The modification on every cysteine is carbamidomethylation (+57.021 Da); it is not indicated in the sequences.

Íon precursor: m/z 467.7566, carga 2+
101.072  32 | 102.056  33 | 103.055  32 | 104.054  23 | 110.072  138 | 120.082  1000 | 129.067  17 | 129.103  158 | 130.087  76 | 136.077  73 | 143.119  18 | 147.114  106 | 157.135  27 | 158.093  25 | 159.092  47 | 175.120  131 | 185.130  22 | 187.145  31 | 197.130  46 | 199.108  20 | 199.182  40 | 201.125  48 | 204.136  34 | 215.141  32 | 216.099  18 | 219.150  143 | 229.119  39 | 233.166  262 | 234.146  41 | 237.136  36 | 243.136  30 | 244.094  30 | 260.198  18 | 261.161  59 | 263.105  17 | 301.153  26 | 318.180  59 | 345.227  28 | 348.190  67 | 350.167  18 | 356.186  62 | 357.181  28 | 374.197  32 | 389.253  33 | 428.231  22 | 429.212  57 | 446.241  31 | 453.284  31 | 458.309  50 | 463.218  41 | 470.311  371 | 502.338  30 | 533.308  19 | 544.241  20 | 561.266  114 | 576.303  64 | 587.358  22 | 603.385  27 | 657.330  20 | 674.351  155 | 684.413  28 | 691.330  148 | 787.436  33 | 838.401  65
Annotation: {"120.082": "imm F", "233.166": "a2", "129.103": "y1-H2O", "674.351": "y6", "561.266": "y5", "147.114": "y1", "130.087": "y1-NH3", "261.161": "b2", "318.180": "y3", "429.212": "y4-NH3", "201.125": "int ID-CO", "229.119": "int ID", "204.136": "y2", "787.436": "y7", "101.072": "imm Q", "446.241": "y4", "244.094": "int DQ", "357.181": "int IDQ", "301.153": "y3-NH3", "428.231": "y4-H2O", "544.241": "y5-NH3", "657.330": "y6-NH3", "216.099": "int DQ-CO"}
Peptide matches: {"FLIDQNGK": 0.99}
Modifications: none | Formula: C42H67N11O13 | Share of listed intensity explained: 53% | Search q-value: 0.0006 | Organism: Candida albicans | Neutral mass: 933.499 Da
Probably mixed in: HVHIDNPELLGR/3 at m/z 467.26, with y1 175.120, b2 237.136, y3 345.227, b3 374.197, y4 458.309, y5 587.358, y6 684.413

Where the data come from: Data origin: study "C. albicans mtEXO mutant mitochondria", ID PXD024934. The specimen is from Candida albicans. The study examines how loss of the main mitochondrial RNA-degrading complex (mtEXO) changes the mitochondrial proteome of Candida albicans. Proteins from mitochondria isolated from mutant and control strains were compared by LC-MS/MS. Sample conditions: material: isolated mitochondria; extract: FASP trypsin digest. The protease used was trypsin. Instrument: LTQ Orbitrap Elite, HCD.